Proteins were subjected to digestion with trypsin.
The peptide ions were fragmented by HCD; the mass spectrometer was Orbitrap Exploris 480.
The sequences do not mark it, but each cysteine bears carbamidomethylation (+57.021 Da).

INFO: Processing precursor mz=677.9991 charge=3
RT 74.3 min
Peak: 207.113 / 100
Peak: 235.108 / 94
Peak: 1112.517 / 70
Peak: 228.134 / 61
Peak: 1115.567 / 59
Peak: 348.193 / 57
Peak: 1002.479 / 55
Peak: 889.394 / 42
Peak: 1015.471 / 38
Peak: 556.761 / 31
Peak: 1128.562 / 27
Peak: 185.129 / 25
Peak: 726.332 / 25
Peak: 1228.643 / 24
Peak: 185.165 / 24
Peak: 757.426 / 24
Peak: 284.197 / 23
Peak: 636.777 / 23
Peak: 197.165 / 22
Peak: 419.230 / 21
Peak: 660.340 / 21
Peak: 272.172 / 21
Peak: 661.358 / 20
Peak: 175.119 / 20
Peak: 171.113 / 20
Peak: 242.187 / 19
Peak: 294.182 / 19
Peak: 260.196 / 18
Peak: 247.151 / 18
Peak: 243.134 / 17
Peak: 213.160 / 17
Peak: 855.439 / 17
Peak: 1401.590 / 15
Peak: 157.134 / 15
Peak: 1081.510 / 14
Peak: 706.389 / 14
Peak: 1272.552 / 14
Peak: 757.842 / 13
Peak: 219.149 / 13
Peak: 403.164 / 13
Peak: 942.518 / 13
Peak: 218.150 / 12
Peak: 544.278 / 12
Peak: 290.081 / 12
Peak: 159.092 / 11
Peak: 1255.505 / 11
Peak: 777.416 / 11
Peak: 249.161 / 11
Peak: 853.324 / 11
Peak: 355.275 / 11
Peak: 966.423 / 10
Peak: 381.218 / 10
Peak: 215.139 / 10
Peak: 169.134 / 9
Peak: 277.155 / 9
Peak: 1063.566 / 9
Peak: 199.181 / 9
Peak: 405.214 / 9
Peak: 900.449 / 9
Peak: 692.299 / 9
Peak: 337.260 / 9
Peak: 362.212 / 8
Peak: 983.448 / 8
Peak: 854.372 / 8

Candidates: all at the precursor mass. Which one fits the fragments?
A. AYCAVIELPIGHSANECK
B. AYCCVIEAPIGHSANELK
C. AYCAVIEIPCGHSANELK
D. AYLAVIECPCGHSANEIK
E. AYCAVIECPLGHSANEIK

D fits best. b and y ions matched in the spectrum: 4 for A, 4 for B, 7 for C, 13 for D and 4 for E.

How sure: 90%
Peak annotations: a2 at 207.11; b2 at 235.11; y2 at 260.20; internal-LAV at 284.20; b3 at 348.19; internal-IEC at 403.16; b4 at 419.23; y10++ at 556.76; y11++ at 636.78; y6 at 661.36; y12-H2O++ at 692.30; y13++ at 757.84; y8 at 855.44; y9 at 1015.47; y10 at 1112.52; y11 at 1272.55; y12 at 1401.59
Probable second peptide in the scan: KLILYSTDEFK/2 at m/z 678.87, with b2 at 242.19; y2 at 294.18; y6 at 726.33; y7 at 889.39; y8 at 1002.48; b9 at 1063.57; y9 at 1115.57; y10 at 1228.64